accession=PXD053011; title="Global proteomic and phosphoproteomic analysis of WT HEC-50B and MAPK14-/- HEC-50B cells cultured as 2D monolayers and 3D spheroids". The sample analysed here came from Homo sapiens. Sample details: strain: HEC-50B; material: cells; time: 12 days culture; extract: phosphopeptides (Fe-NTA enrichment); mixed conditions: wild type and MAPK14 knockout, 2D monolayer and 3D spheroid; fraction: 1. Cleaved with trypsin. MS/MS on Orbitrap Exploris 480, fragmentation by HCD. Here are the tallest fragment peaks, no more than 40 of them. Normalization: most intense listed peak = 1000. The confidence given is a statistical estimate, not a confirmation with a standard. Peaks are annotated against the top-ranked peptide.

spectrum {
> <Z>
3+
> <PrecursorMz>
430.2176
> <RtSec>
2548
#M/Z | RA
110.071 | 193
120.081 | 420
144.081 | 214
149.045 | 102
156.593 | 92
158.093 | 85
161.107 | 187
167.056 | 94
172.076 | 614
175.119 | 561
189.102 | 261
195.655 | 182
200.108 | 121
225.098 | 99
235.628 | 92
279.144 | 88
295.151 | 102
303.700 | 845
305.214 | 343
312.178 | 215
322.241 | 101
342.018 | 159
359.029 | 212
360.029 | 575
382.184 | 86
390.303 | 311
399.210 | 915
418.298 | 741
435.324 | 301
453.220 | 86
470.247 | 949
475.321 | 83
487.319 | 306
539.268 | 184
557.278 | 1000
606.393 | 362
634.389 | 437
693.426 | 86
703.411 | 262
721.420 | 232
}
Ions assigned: {"y1+": 175.119, "y2+": 312.178, "y2++": 156.593, "y3+": 399.210, "y3++": 200.108, "y4+": 470.247, "y4++": 235.628, "y5+": 557.278, "y5++": 279.144, "b1+": 418.298, "y1-NH3+": 158.093, "y2-NH3+": 295.151, "y3-NH3+": 382.184, "y4-NH3+": 453.220, "y5-H2O+": 539.268, "b2-H3PO4+": 487.319, "b3-H3PO4+": 634.389, "b4-H3PO4+": 721.420, "a1+": 390.303, "int SH": 225.098, "imm. H": 110.071, "imm. F": 120.081, "intact tag": 305.214}
Leading candidate: [TMTpro]-IS[Phospho]FSASHR, probability 0.99
Mods: a TMTpro tag on the N-terminus and phosphorylation on S2
Chemical formula: C47[13C]7H87N14[15N]2O18P
Calculated monoisotopic mass: 1287.6297 Da
Precursor mass error: +1.0 ppm
Explained intensity: 62%
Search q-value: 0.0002
Protein: 6-pyruvoyl tetrahydrobiopterin synthase (PTS, Q03393)
Protein positions: 18-25
Neutral mass: 1287.631 Da
Order not fixed by the main ion series: S2-F3